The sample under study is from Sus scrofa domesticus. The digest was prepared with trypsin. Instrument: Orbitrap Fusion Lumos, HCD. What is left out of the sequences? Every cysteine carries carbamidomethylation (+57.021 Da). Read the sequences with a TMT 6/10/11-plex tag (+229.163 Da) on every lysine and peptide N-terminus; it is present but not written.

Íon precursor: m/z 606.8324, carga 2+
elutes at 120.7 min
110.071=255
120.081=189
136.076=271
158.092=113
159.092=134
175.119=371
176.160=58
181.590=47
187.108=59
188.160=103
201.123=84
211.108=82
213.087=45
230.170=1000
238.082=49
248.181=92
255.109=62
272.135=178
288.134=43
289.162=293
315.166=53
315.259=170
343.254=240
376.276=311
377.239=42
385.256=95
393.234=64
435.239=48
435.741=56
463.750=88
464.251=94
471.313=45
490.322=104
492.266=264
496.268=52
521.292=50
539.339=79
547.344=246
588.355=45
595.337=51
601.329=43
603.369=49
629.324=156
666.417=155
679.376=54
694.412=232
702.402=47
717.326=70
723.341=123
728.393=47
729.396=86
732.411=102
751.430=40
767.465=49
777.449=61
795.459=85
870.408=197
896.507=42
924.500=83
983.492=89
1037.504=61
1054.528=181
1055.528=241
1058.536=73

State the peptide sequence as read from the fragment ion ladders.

The neutral mass is 1211.650 Da for the 2+ precursor at m/z 606.8324.

y-ion series, C-terminus onward, starting at 19.018 (water plus a proton):
y1 175.119: +156.101 = R
y2 289.162: +114.043 = N
y? 723.341: +434.179 = an unread stretch
y? 870.408: +147.067 = F
Difference between MH+ and the last y ion: 342.25 = L/I with the terminal +229.16

For the b series, read from the N-terminus and start from a proton (1.007):
b1 343.254: +342.247 = L/I with the terminal +229.16
b2 490.322: +147.068 = F
b3 547.344: +57.022 = G
b4 694.412: +147.068 = F
b5 795.459: +101.047 = T
b6 924.500: +129.041 = E
Whole peptide (MH+, less water) minus the last b ion: 270.15 = maybe N + R; order not shown

Answer: the peptide is LFGFTENR, with calculated mass 1211.650 Da. The mass differences alone cannot distinguish L from I.

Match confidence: very strong
Ion assignments: y1 +R 175.119; y2 +N 289.162; y6 723.341; y7 +F 870.408; b1 +L 343.254; b2 +F 490.322; b3 +G 547.344; b4 +F 694.412; b5 +T 795.459; b6 +E 924.500; y1-NH3 158.092; y2-NH3 272.135; b5-H2O 777.449; a1 315.259; a4 666.417; a5 767.465; a6 896.507; F immonium 120.081; cleaved tag 230.170